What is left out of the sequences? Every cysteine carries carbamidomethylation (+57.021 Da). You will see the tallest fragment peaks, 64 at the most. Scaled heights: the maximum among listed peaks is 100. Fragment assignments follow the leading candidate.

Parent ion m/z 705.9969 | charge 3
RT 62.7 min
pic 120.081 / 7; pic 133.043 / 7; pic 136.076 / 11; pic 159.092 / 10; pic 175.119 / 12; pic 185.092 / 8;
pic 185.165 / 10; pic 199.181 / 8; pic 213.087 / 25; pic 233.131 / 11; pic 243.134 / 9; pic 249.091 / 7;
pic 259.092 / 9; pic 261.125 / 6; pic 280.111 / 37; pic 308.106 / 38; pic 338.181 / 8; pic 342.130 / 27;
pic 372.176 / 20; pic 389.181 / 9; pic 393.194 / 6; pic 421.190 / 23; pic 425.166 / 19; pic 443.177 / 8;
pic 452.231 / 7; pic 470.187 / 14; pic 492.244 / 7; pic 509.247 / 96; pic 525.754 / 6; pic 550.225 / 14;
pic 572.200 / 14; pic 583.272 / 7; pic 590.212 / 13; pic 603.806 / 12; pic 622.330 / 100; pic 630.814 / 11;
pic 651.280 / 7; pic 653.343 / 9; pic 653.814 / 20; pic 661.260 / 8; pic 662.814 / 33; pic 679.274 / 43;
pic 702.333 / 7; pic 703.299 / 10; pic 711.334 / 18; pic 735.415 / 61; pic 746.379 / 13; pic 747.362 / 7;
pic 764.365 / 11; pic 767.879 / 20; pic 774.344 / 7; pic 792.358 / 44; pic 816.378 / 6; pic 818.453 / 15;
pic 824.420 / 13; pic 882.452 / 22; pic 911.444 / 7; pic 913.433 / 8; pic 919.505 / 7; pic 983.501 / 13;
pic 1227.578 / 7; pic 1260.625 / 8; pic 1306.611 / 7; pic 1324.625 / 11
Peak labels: 175.119 y1; 338.181 y2; 452.231 y3; 509.247 y4; 622.330 y5; 735.415 y6; 882.452 y7; 983.501 y8; 1227.578 y10; 1324.625 y11; 662.814 y11 2+; 308.106 b2; 421.190 b3; 550.225 b4; 679.274 b5; 792.358 b6; 818.453 y7-CH4SO; 919.505 y8-CH4SO; 1260.625 y11-CH4SO; 1306.611 y11-H2O; 630.814 y11-CH4SO 2+; 653.814 y11-H2O 2+; 661.260 b5-H2O; 774.344 b6-H2O; 133.043 a1; 280.111 a2; 393.194 a3; 651.280 a5; 764.365 a6; 185.092 internal PD-CO; 213.087 internal PD; 233.131 internal M(+15.99)I-CO; 243.134 internal IE; 249.091 internal TM(+15.99); 259.092 internal EE; 261.125 internal M(+15.99)I; 342.130 internal PDE; 372.176 internal IEE; 443.177 internal PDET; 590.212 internal PDETM(+15.99); 703.299 internal PDETM(+15.99)I; 120.081 Imm-F; 136.076 Imm-Y
Best candidate: CFIEEIPDETM(+15.99)IIGNYR
Confidence in the match: 99%
Runners-up: nothing close
Modifications: oxidation on M11
Elemental formula: C92H142N22O31S2
Monoisotopic mass: 2114.9653 Da
Precursor mass error: +1.7 ppm
Intensity explained: 79%
Cleavages seen: 14 of 16
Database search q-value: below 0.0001
Protein: TMED9 HSGP25L2G (tmed9, A0A2U9C509)
Residues: 78-94
Residues the ladder does not order: C1-F2, D8-E9

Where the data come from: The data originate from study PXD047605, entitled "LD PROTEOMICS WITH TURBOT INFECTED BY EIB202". The sample under study is from Scophthalmus maximus. Conditions of this sample: material: liver lipid droplets; time: 48 hours post-injection; treatment: PBS injection (control). Digestion enzyme: trypsin. Which instrument and fragmentation? Q Exactive HF and HCD.